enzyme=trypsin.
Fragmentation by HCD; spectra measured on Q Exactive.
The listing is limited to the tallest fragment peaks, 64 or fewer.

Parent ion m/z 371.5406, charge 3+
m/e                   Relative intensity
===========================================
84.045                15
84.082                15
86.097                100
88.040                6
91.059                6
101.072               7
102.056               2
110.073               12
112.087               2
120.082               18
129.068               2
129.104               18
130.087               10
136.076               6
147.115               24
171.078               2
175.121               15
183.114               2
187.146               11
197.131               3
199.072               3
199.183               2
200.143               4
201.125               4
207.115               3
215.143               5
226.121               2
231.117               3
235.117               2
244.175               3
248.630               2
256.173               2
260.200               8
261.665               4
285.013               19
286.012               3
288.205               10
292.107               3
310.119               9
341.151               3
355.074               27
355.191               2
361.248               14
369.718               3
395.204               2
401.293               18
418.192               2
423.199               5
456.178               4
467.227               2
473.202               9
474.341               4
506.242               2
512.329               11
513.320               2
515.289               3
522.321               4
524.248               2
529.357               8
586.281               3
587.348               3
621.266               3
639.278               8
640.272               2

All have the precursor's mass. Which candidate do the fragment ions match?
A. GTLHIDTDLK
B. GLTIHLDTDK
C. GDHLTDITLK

(C)
Series b and y, matched ions: 2 for A, 1 for B and 7 for C.

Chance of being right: 99%
What each peak is:
mz,ion
147.115,y1
260.200,y2
361.248,y3
474.341,y4
310.119,b3
423.199,b4
524.248,b5
639.278,b6
129.104,y1-H2O
130.087,y1-NH3
292.107,b3-H2O
506.242,b5-H2O
621.266,b6-H2O
467.227,internal DHLT
84.082,K-NH3 immonium
86.097,L/I immonium
88.040,D immonium
110.073,H immonium